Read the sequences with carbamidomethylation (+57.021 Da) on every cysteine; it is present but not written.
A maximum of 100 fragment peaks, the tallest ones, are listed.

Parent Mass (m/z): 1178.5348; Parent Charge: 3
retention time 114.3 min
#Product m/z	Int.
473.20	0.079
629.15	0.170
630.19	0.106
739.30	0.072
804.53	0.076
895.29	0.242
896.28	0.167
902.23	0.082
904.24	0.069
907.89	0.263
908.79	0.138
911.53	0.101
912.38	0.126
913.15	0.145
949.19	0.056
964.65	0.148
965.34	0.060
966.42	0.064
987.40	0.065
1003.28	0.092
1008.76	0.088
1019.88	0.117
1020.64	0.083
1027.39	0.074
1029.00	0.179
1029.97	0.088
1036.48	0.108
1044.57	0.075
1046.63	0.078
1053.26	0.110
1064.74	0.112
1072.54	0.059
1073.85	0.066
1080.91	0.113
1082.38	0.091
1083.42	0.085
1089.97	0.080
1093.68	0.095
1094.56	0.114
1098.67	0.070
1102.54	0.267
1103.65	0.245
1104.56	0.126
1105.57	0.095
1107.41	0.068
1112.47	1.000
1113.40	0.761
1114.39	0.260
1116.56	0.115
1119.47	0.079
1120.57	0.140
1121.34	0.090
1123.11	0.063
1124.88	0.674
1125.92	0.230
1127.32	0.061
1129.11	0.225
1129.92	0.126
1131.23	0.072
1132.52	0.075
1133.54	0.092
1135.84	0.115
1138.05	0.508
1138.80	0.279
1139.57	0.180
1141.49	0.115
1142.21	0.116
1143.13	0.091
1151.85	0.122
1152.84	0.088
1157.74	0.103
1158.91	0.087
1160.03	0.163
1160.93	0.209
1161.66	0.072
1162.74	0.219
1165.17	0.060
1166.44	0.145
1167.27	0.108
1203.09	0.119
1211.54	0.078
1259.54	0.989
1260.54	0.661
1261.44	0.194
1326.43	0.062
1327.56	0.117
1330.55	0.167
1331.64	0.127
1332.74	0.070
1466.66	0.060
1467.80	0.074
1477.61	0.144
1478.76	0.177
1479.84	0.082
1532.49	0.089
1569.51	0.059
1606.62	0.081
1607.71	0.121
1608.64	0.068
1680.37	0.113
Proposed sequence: CQLASTYNDCLNENMIEFAFPLDLAEEAVR - 0.90
Precursor mass error: -3.5 ppm
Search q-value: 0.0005
Fragment annotation:
473.20 b4
739.30 y13^2
902.23 y8
907.89 b15^2
964.65 b16^2
1019.88 b17-18^2
1029.00 b17^2
1053.26 b9
1094.56 y10-18
1102.54 b18^2
1112.47 y10
1113.40 y10+i
1129.11 b19-18^2
1138.05 b19^2
1160.93 y20^2
1211.54 b20^2
1259.54 y11
1260.54 y11+i
1326.43 b11
1330.55 y12
1331.64 y12+i
1477.61 y13
1569.51 b13
1606.62 y14
1680.37 b29^2

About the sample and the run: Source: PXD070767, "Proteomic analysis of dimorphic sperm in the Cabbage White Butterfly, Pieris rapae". The sample originates from Pieris rapae rapae. The study characterizes the sperm proteome of the Cabbage White butterfly, comparing fertilizing eupyrene sperm with anucleate apyrene sperm. Sperm morphs were separated by panning from wild-caught adult males, pooled three males per biological replicate (six per morph), and analyzed label-free with technical replicates. Conditions of this sample: health: wild-caught adult male. Digestion of the proteins employed trypsin. For these measurements the instrument was Orbitrap Fusion Lumos and fragmentation was done by CID. Low-resolution MS/MS; allow 0.5 m/z on fragment masses.